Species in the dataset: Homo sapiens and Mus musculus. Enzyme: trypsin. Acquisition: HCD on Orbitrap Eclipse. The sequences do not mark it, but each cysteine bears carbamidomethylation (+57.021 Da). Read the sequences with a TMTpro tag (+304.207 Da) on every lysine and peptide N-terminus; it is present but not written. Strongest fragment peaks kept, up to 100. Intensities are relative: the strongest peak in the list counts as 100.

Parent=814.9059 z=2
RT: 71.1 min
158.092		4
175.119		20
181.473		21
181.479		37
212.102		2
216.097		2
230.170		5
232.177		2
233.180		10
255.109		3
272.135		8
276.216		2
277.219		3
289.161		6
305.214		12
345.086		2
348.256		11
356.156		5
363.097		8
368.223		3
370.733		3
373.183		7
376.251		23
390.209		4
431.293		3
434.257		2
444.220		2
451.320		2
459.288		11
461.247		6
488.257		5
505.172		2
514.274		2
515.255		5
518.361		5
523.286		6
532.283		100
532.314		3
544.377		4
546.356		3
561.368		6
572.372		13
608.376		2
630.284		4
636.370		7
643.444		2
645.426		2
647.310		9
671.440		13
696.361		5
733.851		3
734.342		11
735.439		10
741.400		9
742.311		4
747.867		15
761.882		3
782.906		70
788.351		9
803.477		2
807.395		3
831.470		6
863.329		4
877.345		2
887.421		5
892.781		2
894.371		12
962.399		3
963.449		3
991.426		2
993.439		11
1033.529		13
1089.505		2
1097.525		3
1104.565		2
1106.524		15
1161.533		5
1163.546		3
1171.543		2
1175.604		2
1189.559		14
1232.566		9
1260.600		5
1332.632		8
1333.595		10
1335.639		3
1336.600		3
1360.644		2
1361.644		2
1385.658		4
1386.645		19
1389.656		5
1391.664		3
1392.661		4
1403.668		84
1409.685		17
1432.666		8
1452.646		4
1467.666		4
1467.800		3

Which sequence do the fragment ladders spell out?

Since the precursor at m/z 814.9059 has charge 2+, its neutral mass is 1627.797 Da.

Here is the y series, read from the C-terminus and starting from water plus a proton (19.018):
y1 175.119: +156.101 = R
y2 289.161: +114.042 = N
y3 390.209: +101.048 = T
y4 461.247: +71.038 = A
y5 532.283: +71.036 = A
y6 647.310: +115.027 = D
y7 734.342: +87.032 = S
y8 894.371: +160.029 = C(+57.02)
y9 993.439: +99.068 = V
y10 1106.524: +113.085 = L/I
Step from the final y ion to the whole peptide (MH+): 522.28 = possibly A + M(+15.99), or M + S, after taking off the terminal +304.21 (order not shown)

Beginning at a proton (1.007), read the b ions from the N-terminus:
b1 376.251: +375.244 = A with the terminal +304.21
b2 523.286: +147.035 = M(+15.99)
b3 636.370: +113.084 = L/I
b4 735.439: +99.069 = V
b ion 1097.525: +362.086 = residues left unassigned

The matching sequence is AM[Oxidation]LVCSDAATNR, which has a calculated mass of 1627.798 Da. Telling L from I takes more than these masses.

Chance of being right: 99%
Fragment assignments:
175.119 → y1
289.161 → y2
390.209 → y3
461.247 → y4
532.283 → y5
647.310 → y6
734.342 → y7
894.371 → y8
993.439 → y9
1106.524 → y10
376.251 → b1
523.286 → b2
636.370 → b3
735.439 → b4
1097.525 → b7
158.092 → y1-NH3
272.135 → y2-NH3
373.183 → y3-NH3
444.220 → y4-NH3
514.274 → y5-H2O
515.255 → y5-NH3
630.284 → y6-NH3
877.345 → y8-NH3
1089.505 → y10-NH3
1189.559 → y11-CH4SO
459.288 → b2-CH4SO
572.372 → b3-CH4SO
671.440 → b4-CH4SO
831.470 → b5-CH4SO
1033.529 → b7-CH4SO
1104.565 → b8-CH4SO
1175.604 → b9-CH4SO
348.256 → a1
608.376 → a3
782.906 → prec-CH4SO(2+)
345.086 → internal CSD-H2O
363.097 → internal CSD
305.214 → intact tag